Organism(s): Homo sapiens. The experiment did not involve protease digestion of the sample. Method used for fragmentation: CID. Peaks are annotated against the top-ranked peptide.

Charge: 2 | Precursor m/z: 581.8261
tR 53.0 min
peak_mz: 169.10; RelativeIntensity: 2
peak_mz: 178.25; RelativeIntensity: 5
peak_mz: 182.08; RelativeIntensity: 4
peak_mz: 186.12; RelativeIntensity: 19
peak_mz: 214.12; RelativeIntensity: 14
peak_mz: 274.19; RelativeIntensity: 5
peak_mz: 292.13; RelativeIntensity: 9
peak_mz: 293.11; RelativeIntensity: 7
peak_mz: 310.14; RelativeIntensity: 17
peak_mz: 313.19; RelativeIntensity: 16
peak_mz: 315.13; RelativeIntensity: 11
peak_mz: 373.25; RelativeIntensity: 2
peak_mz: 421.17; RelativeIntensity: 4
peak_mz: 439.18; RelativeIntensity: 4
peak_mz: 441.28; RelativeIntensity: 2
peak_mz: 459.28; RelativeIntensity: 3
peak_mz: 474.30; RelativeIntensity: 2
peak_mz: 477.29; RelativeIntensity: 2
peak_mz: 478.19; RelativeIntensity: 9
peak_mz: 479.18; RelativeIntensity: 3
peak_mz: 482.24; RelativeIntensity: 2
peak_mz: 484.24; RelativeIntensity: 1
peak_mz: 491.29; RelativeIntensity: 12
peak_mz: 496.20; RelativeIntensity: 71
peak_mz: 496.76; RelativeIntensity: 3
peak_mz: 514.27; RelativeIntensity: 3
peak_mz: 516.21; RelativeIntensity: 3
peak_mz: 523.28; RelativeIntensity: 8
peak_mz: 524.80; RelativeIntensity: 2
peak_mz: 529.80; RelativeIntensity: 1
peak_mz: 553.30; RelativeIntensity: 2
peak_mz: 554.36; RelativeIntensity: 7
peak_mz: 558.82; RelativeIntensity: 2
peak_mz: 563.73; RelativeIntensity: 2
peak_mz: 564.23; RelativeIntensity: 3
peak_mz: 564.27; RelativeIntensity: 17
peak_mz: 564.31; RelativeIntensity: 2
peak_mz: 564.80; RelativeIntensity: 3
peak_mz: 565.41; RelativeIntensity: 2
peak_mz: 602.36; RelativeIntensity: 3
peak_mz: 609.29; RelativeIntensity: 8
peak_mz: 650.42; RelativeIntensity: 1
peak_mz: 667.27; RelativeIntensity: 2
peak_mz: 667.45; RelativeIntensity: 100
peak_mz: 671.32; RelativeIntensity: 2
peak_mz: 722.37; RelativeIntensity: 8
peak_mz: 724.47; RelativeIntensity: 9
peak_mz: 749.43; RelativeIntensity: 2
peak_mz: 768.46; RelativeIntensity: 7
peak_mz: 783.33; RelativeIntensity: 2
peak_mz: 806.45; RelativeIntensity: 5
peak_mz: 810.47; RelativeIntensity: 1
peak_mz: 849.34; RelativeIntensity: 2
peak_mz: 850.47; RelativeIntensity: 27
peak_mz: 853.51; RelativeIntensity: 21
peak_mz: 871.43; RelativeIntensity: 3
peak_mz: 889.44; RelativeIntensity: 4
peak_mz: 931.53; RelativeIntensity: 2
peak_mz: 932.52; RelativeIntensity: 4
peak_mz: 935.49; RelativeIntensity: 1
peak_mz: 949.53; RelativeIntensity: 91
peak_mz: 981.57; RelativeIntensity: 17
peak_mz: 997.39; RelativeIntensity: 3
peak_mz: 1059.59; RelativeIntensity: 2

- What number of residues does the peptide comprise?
  The peptide has 10 residues.

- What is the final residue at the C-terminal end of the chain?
  Y (tyrosine).

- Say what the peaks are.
  y1+ 182.08; y2+ 310.14; y3+ 439.18; y4+ 496.20; y5+ 609.29; y6+ 722.37; y7+ 850.47; y8+ 949.53; y9++ 524.80; b2+ 214.12; b3+ 313.19; b4+ 441.28; b5+ 554.36; b6+ 667.45; b7+ 724.47; b8+ 853.51; b9+ 981.57; b9++ 491.29; y2-H2O+ 292.13; y2-NH3+ 293.11; y3-H2O+ 421.17; y4-H2O+ 478.19; y4-NH3+ 479.18; y8-H2O+ 931.53; y8-NH3+ 932.52; b6-NH3+ 650.42; a2+ 186.12; int(GEQ) 315.13

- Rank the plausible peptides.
  NVVKLLGEQY (99%)

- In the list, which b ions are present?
  b2, b3, b4, b5, b6, b7, b8 and b9.

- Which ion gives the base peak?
  The ion b6+ accounts for m/z 667.45: the first 6 residues (NVVKLL), charge 1+.

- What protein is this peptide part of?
  Zinc finger protein ubi-d4 (DPF2, Q92785), residues 7 to 16.

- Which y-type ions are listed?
  y1, y2, y3, y4, y5, y6, y7, y8 and y9.